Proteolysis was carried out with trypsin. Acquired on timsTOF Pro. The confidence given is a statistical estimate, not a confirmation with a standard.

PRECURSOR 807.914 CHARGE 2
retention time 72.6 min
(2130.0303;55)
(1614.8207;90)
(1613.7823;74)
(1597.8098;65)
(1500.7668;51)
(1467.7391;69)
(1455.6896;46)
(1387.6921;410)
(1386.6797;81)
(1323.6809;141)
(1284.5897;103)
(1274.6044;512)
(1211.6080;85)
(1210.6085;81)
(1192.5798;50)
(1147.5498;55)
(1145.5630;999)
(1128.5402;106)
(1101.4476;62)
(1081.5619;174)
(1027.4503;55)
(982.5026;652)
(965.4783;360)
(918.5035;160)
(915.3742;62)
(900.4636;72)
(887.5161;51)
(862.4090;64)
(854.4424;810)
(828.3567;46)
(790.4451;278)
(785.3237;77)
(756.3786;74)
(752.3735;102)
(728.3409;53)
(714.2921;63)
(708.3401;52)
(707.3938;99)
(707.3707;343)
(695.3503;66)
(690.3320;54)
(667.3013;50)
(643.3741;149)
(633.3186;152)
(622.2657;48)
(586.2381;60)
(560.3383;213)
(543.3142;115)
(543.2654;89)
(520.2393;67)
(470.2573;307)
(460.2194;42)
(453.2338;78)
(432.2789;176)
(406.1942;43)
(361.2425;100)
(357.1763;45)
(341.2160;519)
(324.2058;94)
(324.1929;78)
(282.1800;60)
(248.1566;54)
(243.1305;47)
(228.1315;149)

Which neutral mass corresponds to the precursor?
Subtract 1.00728 from the m/z and multiply the result by 2: 1613.813 Da.

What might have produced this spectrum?
NLLEYQFM[Oxidation]QALTK [high, 99%]

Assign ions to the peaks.
1145.5630 [y9]; 854.4424 [y7]; 982.5026 [y8]; 341.2160 [b3]; 1274.6044 [y10]; 1387.6921 [y11]; 965.4783 [y8-NH3]; 707.3707 [y6]; 470.2573 [b4]; 790.4451 [y7-CH4SO]; 560.3383 [y5]; 432.2789 [y4]; 1081.5619 [y9-CH4SO]; 918.5035 [y8-CH4SO]; 633.3186 [b5]; 643.3741 [y6-CH4SO]; 228.1315 [b2]; 1323.6809 [y11-CH4SO]; 543.3142 [y5-NH3]; 1128.5402 [y9-NH3]; 361.2425 [y3]; 1211.6080 [y10-CH4SO iso1]; 1210.6085 [y10-CH4SO]; 324.1929 [b3-NH3]; 453.2338 [b4-NH3]; 248.1566 [y2]; 690.3320 [y6-NH3]; 1500.7668 [y12]; 243.1305 [int(LE)]; 406.1942 [int(LEY)]; 460.2194 [int(M[Oxidation]QAL)]

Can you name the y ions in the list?
y2, y3, y4, y5, y6, y7, y8, y9, y10, y11 and y12.

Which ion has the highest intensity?
The ion y9 accounts for m/z 1145.5630: the last 9 residues (YQFMQALTK), charge 1+.

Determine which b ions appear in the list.
b2, b3, b4 and b5.